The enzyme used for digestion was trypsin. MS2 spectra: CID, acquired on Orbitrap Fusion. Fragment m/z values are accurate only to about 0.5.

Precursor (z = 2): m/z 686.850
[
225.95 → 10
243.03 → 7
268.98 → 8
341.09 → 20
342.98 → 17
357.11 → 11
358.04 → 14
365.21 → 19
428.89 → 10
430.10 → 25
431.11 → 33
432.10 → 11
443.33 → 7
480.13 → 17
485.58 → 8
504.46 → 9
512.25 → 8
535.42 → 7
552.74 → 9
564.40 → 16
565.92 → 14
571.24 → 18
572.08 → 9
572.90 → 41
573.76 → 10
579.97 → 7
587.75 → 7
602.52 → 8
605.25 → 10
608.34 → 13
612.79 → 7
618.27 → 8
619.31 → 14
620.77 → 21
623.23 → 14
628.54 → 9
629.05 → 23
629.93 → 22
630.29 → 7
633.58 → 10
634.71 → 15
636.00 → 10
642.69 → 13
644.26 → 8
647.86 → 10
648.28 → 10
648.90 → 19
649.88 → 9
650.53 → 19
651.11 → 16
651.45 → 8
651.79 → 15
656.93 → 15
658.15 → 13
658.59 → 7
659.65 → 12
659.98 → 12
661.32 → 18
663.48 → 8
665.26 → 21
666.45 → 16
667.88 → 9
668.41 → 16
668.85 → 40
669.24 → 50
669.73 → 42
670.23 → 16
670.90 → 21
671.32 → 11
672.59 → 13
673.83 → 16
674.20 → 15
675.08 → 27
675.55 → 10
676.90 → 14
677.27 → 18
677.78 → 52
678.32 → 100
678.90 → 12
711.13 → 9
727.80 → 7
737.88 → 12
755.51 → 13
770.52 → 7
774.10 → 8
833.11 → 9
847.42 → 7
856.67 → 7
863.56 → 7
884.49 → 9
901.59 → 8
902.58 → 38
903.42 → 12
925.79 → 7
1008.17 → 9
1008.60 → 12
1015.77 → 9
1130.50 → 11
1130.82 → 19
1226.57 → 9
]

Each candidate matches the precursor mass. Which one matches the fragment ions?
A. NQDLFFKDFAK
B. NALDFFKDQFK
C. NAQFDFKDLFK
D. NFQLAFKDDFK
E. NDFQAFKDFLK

A, NQDLFFKDFAK.

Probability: 0.99
Fragment assignments:
677.78,parent-18(2+)
902.58,y(7)
341.09,b(3)-17
365.21,y(3)
1130.82,y(9)
480.13,y(4)
358.04,b(3)
565.92,y(9)(2+)
608.34,y(5)
755.51,y(6)
903.42,y(7) M+1
1008.60,b(8)
1015.77,y(8)
1226.57,b(10)
618.27,b(5)
443.33,a(4)
243.03,b(2)